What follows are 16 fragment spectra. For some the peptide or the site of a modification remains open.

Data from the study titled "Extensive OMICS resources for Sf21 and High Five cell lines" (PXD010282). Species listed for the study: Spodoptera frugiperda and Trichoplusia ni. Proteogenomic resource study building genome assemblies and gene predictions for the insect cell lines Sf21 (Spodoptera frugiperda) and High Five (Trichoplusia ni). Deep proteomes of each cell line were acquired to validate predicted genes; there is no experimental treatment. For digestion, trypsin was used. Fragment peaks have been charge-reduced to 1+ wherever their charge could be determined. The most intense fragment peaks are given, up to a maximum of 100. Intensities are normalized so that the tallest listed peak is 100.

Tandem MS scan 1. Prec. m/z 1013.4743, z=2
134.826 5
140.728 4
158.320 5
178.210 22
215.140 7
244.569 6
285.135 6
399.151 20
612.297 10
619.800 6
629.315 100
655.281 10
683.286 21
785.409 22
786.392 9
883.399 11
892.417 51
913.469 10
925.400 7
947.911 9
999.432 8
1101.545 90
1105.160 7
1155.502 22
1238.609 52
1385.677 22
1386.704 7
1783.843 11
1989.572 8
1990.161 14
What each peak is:
215.140,a2
285.135,int FH
399.151,int EPDG
612.297,y5-NH3
619.800,y11++
629.315,y5
683.286,int PDGEFH
785.409,y7
883.399,y16-H2O++
892.417,y16++
913.469,y8
925.400,b8
1101.545,y10
1238.609,y11
1385.677,y12
1783.843,y16
Peptide: IEPDGEFHSTQGVPWGNR
Estimated confidence: 90%
Modified residues: none; Precursor error: -0.0 ppm; Matched intensity: 76%; Protein match: 1,4-alpha-glucan branching enzyme (LOC113508887, A0A7E5X3P3); Measured neutral mass: 2024.934 Da

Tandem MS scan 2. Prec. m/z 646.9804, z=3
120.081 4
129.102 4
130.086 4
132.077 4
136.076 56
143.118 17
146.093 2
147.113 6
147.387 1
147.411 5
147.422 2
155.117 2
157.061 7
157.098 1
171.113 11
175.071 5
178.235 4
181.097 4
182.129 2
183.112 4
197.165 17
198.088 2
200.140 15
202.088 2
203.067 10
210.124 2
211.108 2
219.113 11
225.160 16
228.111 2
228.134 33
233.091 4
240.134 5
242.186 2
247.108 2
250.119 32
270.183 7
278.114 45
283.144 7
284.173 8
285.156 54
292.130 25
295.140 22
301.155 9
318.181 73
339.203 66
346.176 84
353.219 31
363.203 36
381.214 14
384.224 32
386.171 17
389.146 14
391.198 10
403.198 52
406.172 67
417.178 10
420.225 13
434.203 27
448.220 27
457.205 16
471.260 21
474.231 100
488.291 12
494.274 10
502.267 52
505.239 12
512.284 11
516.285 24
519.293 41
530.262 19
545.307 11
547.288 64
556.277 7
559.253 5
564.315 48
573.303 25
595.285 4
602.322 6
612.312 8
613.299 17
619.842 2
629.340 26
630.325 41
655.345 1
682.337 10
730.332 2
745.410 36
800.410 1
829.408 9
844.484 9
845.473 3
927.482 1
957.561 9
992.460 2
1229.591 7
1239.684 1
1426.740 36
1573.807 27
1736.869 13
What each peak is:
120.081,Imm-F
129.102,y1-H2O
130.086,y1-NH3
136.076,Imm-Y
147.113,y1
175.071,a2
203.067,b2
619.842,y12++
745.410,y7
844.484,y8
957.561,y9
1426.740,y14
1573.807,y15
1736.869,y16
Peptide: SDYFGMSGHLVPTTVAEK
Estimated confidence: 90%
Modified residues: none; Precursor error: +0.0 ppm; Matched intensity: 12%; Protein match: [histone H3]-trimethyl-L-lysine(4) demethylase (LOC113497621, A0A7E5VXG0); Measured neutral mass: 1937.919 Da

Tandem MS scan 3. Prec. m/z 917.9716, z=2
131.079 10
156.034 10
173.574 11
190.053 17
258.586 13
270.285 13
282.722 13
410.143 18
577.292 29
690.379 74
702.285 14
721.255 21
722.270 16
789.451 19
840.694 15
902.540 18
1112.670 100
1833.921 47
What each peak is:
190.053,b1
410.143,b3
577.292,y5
690.379,y6
789.451,y7
902.540,y8
1112.670,y10
Peptide: (+42.01)-M(+15.99)YGGQQPILVLSQNTK
Estimated confidence: 90%
Modified residues: acetylation on the N-terminus and oxidation on M1; Precursor error: -0.5 ppm; Matched intensity: 60%; Protein match: T-complex protein 1 subunit gamma (LOC113503333, A0A7E5WJN2); Measured neutral mass: 1833.929 Da

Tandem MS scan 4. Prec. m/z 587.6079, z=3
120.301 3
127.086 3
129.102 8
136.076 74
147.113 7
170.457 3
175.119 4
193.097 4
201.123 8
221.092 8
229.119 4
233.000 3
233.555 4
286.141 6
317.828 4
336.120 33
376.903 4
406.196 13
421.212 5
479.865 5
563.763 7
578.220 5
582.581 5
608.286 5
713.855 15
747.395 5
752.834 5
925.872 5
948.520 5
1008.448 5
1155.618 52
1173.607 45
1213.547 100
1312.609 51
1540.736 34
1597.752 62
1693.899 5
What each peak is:
129.102,y1-H2O
136.076,Imm-Y
147.113,y1
193.097,a2
201.123,int DL-CO
221.092,b2
229.119,int DL
286.141,int GDL
336.120,b3
406.196,y4
563.763,y10++
1008.448,y9-NH3
1213.547,y11
1312.609,y12
1540.736,y14
1597.752,y15
Peptide: YGDLVSTSNRFDGSDK
Estimated confidence: 99%
Modified residues: none; Precursor error: +0.3 ppm; Matched intensity: 69%; Protein match: Thiamin pyrophosphokinase 1 isoform X1 (LOC113500607, A0A7E5WAN9); Measured neutral mass: 1759.802 Da

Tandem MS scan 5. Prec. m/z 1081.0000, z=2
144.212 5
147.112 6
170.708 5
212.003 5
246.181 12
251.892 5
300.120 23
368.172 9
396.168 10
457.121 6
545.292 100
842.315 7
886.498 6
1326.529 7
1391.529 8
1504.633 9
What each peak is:
147.112,y1
246.181,y2
300.120,int PSD
368.172,a3
396.168,b3
545.292,y5
842.315,b7-CH4SO
886.498,y8
Peptide: (-17.03)-QFHM(+15.99)TDM(+15.99)LNAADIIPSDVK
Estimated confidence: 90%
Modified residues: cyclisation to pyroglutamate on the N-terminus, oxidation on M4 and oxidation on M7; Precursor error: -0.6 ppm; Matched intensity: 78%; Protein match: Ribonuclease Oy (LOC113497283, A0A7E5VW61); Measured neutral mass: 2159.985 Da

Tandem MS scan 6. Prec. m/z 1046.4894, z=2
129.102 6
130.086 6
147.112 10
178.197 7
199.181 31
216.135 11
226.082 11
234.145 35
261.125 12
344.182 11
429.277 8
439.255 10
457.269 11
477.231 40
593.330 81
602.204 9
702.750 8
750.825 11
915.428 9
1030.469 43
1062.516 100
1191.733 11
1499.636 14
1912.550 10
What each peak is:
129.102,y1-H2O
130.086,y1-NH3
147.112,y1
199.181,a2
216.135,y2-H2O
234.145,y2
261.125,int PY
593.330,y5
915.428,b8
1030.469,b9
1062.516,y9
1499.636,b13
Peptide: LLDEDSKNDPENEPYVSK
Estimated confidence: 90%
Modified residues: none; Precursor error: -0.1 ppm; Matched intensity: 71%; Protein match: KIF-binding protein (LOC113497275, A0A7E5VW94); Measured neutral mass: 2090.964 Da

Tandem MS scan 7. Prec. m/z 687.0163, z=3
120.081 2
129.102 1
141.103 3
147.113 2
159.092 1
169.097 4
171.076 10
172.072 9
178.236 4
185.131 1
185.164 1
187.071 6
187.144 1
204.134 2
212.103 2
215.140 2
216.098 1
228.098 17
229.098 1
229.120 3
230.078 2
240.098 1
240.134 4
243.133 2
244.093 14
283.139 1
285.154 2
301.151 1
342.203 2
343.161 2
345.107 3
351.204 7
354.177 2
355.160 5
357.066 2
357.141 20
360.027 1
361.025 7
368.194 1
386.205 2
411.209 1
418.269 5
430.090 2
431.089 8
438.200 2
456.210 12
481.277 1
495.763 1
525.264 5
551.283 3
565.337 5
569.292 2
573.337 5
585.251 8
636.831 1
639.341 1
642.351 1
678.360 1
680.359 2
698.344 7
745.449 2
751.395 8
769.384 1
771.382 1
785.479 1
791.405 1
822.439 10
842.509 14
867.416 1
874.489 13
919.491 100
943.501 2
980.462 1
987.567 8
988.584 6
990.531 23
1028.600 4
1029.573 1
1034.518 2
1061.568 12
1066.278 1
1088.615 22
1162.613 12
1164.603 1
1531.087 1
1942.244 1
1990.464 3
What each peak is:
120.081,Imm-F
129.102,y1-H2O
141.103,int AP-CO
147.113,y1
169.097,int AP
171.076,b2
185.131,int LA
187.071,int GE
187.144,int TI-CO
204.134,y2
215.140,int TI
228.098,b3
229.120,int EV
240.134,int AAP
243.133,int EL
244.093,int GGE
283.139,int AQT-H2O
301.151,int AQT
342.203,int VEL
343.161,int GGEV
351.204,y3
355.160,int PAAD
357.141,b4
438.200,b5-H2O
456.210,b5
495.763,y10++
565.337,y5
569.292,int PAADTI
585.251,b6
636.831,y13-H2O++
680.359,y6
698.344,b7
751.395,y7
769.384,b8
822.439,y8
919.491,y9
980.462,b10-H2O
990.531,y10
1061.568,y11
1162.613,y12
Peptide: (+42.01)-AGGEVELAQTAAPAADTIFGK
Estimated confidence: 99%
Modified residues: acetylation on the N-terminus; Precursor error: +0.1 ppm; Matched intensity: 66%; Protein match: Histidine triad nucleotide-binding protein 1-like (LOC113504097, A0A7E5WNT6); Measured neutral mass: 2058.027 Da

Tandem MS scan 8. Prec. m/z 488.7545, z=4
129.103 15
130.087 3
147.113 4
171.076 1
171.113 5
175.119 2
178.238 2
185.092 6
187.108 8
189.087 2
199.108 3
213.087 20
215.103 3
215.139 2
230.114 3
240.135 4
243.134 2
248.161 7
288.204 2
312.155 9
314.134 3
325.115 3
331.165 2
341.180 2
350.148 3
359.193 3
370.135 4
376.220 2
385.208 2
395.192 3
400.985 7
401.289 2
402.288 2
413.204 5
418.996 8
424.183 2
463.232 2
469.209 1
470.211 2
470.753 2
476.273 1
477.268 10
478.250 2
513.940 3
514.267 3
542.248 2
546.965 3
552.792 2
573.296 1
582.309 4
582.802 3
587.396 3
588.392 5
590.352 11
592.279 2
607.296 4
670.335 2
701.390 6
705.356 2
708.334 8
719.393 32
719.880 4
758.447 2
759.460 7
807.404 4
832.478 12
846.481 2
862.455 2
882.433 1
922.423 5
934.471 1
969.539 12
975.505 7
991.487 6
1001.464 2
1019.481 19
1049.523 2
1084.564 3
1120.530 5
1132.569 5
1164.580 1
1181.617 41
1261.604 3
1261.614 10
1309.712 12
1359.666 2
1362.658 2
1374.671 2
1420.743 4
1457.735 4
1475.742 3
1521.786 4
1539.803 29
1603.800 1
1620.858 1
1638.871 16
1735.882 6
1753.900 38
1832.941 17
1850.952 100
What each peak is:
129.103,y1-H2O
130.087,y1-NH3
147.113,y1
171.113,a2
185.092,int PD-CO
187.108,int DV-CO
199.108,b2
213.087,int PD
215.103,int DV
215.139,int IT
230.114,int TQ
243.134,int IE
248.161,y2
312.155,int PDV
314.134,b3
331.165,int TQT
341.180,int KPD
350.148,int PDH
359.193,y3-NH3
376.220,y3
385.208,a4
395.192,b4-H2O
413.204,b4
463.232,int PDHI
477.268,y4
513.940,y13+++
542.248,int PDVTE
546.965,y14+++
582.309,y10-H2O++
582.802,y10-NH3++
590.352,y5
701.390,y6-H2O
705.356,int PDHIEI
719.393,y6
719.880,y12++
832.478,y7
969.539,y8
1084.564,y9
1120.530,b10
1181.617,y10
1309.712,y11
1362.658,b12
1420.743,y12-H2O
1457.735,b13-H2O
1475.742,b13
1521.786,y13-H2O
1539.803,y13
1620.858,y14-H2O
1638.871,y14
1735.882,y15-H2O
1753.900,y15
1832.941,y16-H2O
1850.952,y16
Peptide: TPDVTEKPDHIEITQTK
Estimated confidence: 99%
Modified residues: none; Precursor error: -0.5 ppm; Matched intensity: 75%; Protein match: Nesprin-1-like isoform X1 (LOC113497210, A0A7E5VVT2); Measured neutral mass: 1950.989 Da

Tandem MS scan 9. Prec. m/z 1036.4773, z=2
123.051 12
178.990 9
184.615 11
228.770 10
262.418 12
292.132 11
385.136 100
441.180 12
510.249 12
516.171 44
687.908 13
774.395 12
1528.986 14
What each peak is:
385.136,b4
516.171,b5
Peptide: (-17.03)-QTDGMYQVDAPELLHAMIG
Estimated confidence: 60%
Measured neutral mass: 2070.940 Da

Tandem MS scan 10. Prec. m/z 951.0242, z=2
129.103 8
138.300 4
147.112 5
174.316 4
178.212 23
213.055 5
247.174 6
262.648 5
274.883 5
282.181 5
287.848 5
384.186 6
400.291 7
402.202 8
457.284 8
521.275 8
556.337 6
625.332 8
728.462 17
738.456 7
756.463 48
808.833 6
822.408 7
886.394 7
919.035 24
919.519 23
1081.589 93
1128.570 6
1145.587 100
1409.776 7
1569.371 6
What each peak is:
129.103,y1-H2O
147.112,y1
521.275,y4
728.462,a7
738.456,b7-H2O
756.463,b7
1081.589,y10-CH4SO
1128.570,y10-NH3
1145.587,y10
Peptide: KLSVNTIPGIEEVNM(+15.99)IK
Estimated confidence: 60%
Measured neutral mass: 1900.034 Da

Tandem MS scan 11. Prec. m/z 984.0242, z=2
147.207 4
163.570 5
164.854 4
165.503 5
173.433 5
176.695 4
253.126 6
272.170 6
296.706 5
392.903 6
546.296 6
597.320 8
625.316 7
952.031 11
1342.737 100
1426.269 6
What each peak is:
272.170,y2
597.320,a5
625.316,b5
952.031,parent-CH4SO++
1342.737,y12
Peptide: VLM(+15.99)QHPDTFAEILAIPR
Estimated confidence: 60%
Measured neutral mass: 1966.034 Da

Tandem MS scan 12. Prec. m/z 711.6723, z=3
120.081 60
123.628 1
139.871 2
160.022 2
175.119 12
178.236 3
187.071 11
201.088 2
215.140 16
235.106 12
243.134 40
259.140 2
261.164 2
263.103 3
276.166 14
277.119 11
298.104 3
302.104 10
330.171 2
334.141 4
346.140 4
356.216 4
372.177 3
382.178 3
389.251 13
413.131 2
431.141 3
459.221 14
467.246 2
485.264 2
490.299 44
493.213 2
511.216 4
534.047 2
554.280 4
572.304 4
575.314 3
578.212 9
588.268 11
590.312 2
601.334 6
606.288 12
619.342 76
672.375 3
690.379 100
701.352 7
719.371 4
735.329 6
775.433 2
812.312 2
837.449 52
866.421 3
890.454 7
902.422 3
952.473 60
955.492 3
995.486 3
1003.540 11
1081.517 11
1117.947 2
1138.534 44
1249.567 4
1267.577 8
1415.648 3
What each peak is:
120.081,Imm-F
175.119,y1
187.071,int EG
201.088,int AE
215.140,a2
235.106,int SF
243.134,b2
259.140,y2-NH3
263.103,int DF
276.166,y2
277.119,int FE
334.141,int FEG
356.216,b3
372.177,int EIE
382.178,int SFF
389.251,y3
431.141,int EGED
467.246,b4-H2O
485.264,b4
490.299,y4
511.216,int ESFF
554.280,b5-H2O
572.304,b5
601.334,y5-H2O
619.342,y5
672.375,y6-H2O
690.379,y6
701.352,b6-H2O
719.371,b6
837.449,y7
866.421,b7
952.473,y8
995.486,b8
1081.517,y9
1138.534,y10
1249.567,y11-H2O
1267.577,y11
Peptide: IEIESFFEGEDFAETLTR
Estimated confidence: 99%
Modified residues: none; Precursor error: +0.0 ppm; Matched intensity: 84%; Measured neutral mass: 2131.995 Da

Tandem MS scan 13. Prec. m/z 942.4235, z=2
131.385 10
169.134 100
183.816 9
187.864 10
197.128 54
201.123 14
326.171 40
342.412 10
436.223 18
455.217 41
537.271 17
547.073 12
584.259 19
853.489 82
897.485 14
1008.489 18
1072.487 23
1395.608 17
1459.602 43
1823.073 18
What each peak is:
201.123,a2
326.171,b3
436.223,y4
455.217,int PVEE
537.271,y5
584.259,int PVEEE
1008.489,y9-CH4SO
1072.487,y9
1395.608,y12-CH4SO
1459.602,y12
Peptide: EVPVEEEMQFETAM(+15.99)AK
Estimated confidence: 90%
Modified residues: oxidation on M14; Precursor error: -0.2 ppm; Matched intensity: 44%; Protein match: Protein Red (LOC113494333, A0A7E5VJI1); Measured neutral mass: 1882.832 Da

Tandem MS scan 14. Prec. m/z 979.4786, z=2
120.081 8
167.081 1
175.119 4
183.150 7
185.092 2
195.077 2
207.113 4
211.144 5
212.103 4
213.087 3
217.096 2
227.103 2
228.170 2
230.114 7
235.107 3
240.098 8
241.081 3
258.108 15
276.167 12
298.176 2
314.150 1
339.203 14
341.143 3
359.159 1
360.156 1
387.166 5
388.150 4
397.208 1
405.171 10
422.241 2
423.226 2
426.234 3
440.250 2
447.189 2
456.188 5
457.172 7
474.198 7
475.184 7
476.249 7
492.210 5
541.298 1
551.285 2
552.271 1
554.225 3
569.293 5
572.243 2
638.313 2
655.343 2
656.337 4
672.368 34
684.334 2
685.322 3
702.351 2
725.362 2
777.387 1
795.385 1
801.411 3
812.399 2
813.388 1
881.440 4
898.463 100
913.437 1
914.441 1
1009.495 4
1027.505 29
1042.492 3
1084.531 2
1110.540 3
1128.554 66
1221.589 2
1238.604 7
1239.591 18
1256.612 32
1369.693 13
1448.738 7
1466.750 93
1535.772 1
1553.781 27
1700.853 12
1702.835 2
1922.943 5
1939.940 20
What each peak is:
120.081,Imm-F
167.081,int SP-H2O
175.119,y1
183.150,int PL-CO
185.092,int SP
207.113,int FS-CO
211.144,int PL
217.096,int FS-H2O
227.103,int EP
230.114,a2
235.107,int FS
240.098,b2-H2O
241.081,b2-NH3
258.108,b2
276.167,y2
298.176,int SPL
339.203,int PLQ
341.143,int QTE-H2O
359.159,int QTE
387.166,b3-H2O
388.150,b3-NH3
397.208,int EPVA
423.226,int PEPV
426.234,int SPLQ
440.250,int PLQT
474.198,b4-H2O
475.184,b4-NH3
476.249,y4
492.210,b4
569.293,int PLQTE
655.343,y6-NH3
672.368,y6
684.334,b6-H2O
685.322,b6-NH3
702.351,b6
725.362,y13-NH3++
801.411,y7
812.399,b7-H2O
881.440,y8-NH3
898.463,y8
913.437,b8-H2O
914.441,b8-H2O iso1
1009.495,y9-H2O
1027.505,y9
1042.492,b9-H2O
1110.540,y10-H2O
1128.554,y10
1238.604,y11-H2O
1239.591,y11-NH3
1256.612,y11
1369.693,y12
1448.738,y13-H2O
1466.750,y13
1535.772,y14-H2O
1553.781,y14
1700.853,y15
Peptide: QEFSPLQTEPEPVAETR
Estimated confidence: 99%
Modified residues: none; Precursor error: -0.1 ppm; Matched intensity: 87%; Protein match: Splicing factor, arginine/serine-rich 15 isoform X1 (LOC113505932, A0A7E5WVQ1); Measured neutral mass: 1956.943 Da

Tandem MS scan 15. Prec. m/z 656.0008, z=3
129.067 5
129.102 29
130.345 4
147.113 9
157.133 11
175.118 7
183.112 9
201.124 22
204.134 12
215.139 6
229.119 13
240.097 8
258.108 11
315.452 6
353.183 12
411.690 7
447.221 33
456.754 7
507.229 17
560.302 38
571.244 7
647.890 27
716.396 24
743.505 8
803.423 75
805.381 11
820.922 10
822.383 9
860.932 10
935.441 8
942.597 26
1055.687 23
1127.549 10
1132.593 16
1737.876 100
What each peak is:
129.067,int GA
129.102,y1-H2O
147.113,y1
201.124,a2
204.134,y2
215.139,int TI
229.119,b2
447.221,y5
507.229,int PSQGH
560.302,y6
716.396,y8
803.423,y9
820.922,y17++
860.932,y18-NH3++
1132.593,y12
1737.876,y18
Peptide: IDPSQGHVDTISGVLGADGK
Estimated confidence: 90%
Modified residues: none; Precursor error: +0.1 ppm; Matched intensity: 67%; Protein match: Protein 4.1 homolog isoform X1 (LOC113494423, A0A7E5VJS5); Measured neutral mass: 1964.981 Da

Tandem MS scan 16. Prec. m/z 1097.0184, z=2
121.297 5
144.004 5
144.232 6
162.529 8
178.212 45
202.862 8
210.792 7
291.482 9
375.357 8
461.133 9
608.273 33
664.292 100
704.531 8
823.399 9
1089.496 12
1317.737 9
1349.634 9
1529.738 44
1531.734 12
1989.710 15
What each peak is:
608.273,y6
664.292,b6
1089.496,y11
1349.634,b13
1529.738,y15
Peptide: KGESFDPMVLSGTHVMEGSGK
Estimated confidence: 60%
Measured neutral mass: 2192.022 Da